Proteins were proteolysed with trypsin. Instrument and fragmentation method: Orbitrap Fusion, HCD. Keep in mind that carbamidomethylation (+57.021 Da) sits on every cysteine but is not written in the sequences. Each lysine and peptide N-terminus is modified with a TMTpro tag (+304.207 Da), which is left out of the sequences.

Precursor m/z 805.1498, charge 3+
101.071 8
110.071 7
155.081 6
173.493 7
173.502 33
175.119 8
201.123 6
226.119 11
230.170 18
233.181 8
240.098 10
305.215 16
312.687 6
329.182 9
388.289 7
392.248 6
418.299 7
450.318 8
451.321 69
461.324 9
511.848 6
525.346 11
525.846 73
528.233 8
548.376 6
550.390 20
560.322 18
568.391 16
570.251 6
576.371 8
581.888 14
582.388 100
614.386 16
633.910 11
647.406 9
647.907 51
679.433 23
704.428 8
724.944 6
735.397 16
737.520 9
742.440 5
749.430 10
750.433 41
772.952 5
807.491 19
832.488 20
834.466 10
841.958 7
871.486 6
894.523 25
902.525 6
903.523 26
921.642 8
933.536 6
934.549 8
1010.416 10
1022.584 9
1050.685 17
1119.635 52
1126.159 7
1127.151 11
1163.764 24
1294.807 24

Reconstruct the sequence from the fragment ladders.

The neutral mass calculated from the precursor m/z 805.1498 and charge 3+ is 2412.428 Da.

y ladder from the C-terminus, baseline water + proton = 19.018:
y1 451.321: +432.303 = K(+304.21)
y2 550.390: +99.069 = V
y3 679.433: +129.043 = E
y? 807.491: +128.058 = tentatively Q, or A + G, order unknown
y? 894.523: +87.032 = S
y? 1022.584: +128.061 = tentatively Q, or A + G, order unknown
y? 1119.635: +97.051 = P
The whole peptide (MH+) lies 1293.80 above the last y ion, matching a gap that this step does not resolve

b-ion ladder, read starting at the N-terminus, from a single proton (1.007):
b1 737.520: +736.513 = K(+304.21) with the terminal +304.21
b3 921.642: +184.122 = tentatively A + L/I, order unknown
b4 1050.685: +129.043 = E
b5 1163.764: +113.079 = L/I
b6 1294.807: +131.043 = M

Partial sequence: K[184.122 Da]ELMP[128.061 Da]S[128.058 Da]EVK. L stands for leucine or isoleucine, which have the same mass.

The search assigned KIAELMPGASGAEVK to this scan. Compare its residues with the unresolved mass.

Gap 184.122 -> IA (184.121)
Gap 128.061 -> GA (128.059)
Gap 128.058 -> GA (128.059)
Whole peptide: calculated 2412.423 Da, measured 2412.428.

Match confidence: firm
Matched peaks: y1 at 451.321; y2 at 550.390; y3 at 679.433; y5 at 807.491; y6 at 894.523; y8 at 1022.584; y9 at 1119.635; y9^2+ at 560.322; b1 at 737.520; b3 at 921.642; b3^2+ at 461.324; b4 at 1050.685; b4^2+ at 525.846; b5 at 1163.764; b5^2+ at 582.388; b6 at 1294.807; b6^2+ at 647.907; b8^2+ at 724.944; b11^2+ at 832.488; internal PG at 155.081; internal PGA at 226.119; whole tag at 305.215